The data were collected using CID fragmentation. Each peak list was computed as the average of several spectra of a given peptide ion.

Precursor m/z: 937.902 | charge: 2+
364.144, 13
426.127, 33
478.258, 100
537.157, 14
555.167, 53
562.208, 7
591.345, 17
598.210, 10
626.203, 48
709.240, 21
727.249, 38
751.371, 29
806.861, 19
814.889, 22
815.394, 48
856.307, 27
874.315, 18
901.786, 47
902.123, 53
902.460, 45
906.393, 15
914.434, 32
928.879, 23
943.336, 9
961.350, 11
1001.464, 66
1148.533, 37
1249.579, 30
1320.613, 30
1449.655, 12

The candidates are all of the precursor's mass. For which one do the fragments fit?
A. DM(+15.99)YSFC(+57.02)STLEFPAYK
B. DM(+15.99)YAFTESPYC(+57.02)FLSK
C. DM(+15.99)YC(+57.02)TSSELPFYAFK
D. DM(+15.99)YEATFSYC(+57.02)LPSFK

The answer is D, DM(+15.99)YEATFSYC(+57.02)LPSFK.

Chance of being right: 99%
Peaks accounted for: 364.14 internal-YEA | 426.13 b3 | 478.26 y4 | 537.16 b4-18 | 555.17 b4 | 562.21 b5-64 | 591.35 y5 | 598.21 a5 | 626.20 b5 | 709.24 b6-18 | 727.25 b6 | 751.37 y6 | 806.86 y13(2+) | 856.31 b7-18 | 874.32 b7 | 914.43 y7 | 928.88 precursor-18(2+) | 943.34 b8-18 | 961.35 b8 | 1001.46 y8 | 1148.53 y9 | 1249.58 y10 | 1320.61 y11 | 1449.66 y12